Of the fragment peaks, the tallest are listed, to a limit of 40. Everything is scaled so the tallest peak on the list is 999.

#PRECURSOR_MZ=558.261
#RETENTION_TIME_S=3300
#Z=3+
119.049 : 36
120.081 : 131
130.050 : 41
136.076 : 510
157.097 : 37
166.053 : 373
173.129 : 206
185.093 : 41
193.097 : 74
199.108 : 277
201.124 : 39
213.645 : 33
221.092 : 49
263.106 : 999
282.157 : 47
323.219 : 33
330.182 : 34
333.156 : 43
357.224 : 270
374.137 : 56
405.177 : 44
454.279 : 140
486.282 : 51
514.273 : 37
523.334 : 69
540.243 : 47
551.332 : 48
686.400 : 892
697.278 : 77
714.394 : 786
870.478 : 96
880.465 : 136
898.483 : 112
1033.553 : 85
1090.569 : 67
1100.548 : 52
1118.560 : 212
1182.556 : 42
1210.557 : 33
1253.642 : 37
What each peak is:
m/z 136.076: Imm-Y
m/z 157.097: internal-PS-CO
m/z 166.053: y1
m/z 173.129: a2
m/z 185.093: internal-PS
m/z 193.097: internal-YG-CO
m/z 199.108: y2-CH4SO
m/z 201.124: b2
m/z 221.092: internal-YG
m/z 263.106: y2
m/z 357.224: b3
m/z 374.137: y3-H2O
m/z 405.177: internal-PSYG
m/z 454.279: b4
m/z 523.334: a5
m/z 551.332: b5
m/z 686.400: a6
m/z 714.394: b6
m/z 870.478: a8
m/z 880.465: b8-H2O
m/z 898.483: b8
m/z 1090.569: a10
m/z 1100.548: b10-H2O
m/z 1118.560: b10
Assignment: SIRPPYPSYGYEPM[Oxidation] (0.99)
Chemical formula: C77H109N17O23S
Explained intensity: 87%
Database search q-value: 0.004
Neutral mass: 1671.761 Da

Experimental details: The sample is from Homo sapiens. Conditions of this sample: material: tooth enamel (archaeological remains). Measurement was carried out with no protease digestion. The measurements were made on Q Exactive.